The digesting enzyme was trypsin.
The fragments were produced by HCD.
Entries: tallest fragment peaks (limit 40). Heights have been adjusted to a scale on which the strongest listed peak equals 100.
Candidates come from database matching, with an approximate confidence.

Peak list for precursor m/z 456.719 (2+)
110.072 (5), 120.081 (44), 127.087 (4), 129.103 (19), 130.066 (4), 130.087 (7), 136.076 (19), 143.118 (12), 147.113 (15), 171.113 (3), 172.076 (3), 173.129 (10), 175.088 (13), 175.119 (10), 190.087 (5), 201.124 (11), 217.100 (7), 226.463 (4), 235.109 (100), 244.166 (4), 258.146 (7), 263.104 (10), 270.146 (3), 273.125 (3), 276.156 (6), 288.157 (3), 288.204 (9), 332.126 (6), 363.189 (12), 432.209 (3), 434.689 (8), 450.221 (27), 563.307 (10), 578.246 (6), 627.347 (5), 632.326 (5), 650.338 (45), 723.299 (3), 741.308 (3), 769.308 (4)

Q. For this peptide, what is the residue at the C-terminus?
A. K (lysine).

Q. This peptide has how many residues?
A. 8 residues long.

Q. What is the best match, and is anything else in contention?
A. DFSLSSEK 99%

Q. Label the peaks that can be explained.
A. imm F at 120.08, y1-H2O at 129.10, y1-NH3 at 130.09, y1 at 147.11, SL-CO internal at 173.13, SL internal at 201.12, y4-NH3++ at 217.10, a2 at 235.11, y2-H2O at 258.15, b2 at 263.10, SLS-H2O internal at 270.15, y2 at 276.16, SLS internal at 288.16, b3-H2O at 332.13, y3 at 363.19, y4-H2O at 432.21, y4 at 450.22, y5 at 563.31, y6-H2O at 632.33, y6 at 650.34

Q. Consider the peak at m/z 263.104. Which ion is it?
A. Identity of m/z 263.104: b2 - the first 2 residues (DF), charge 1+.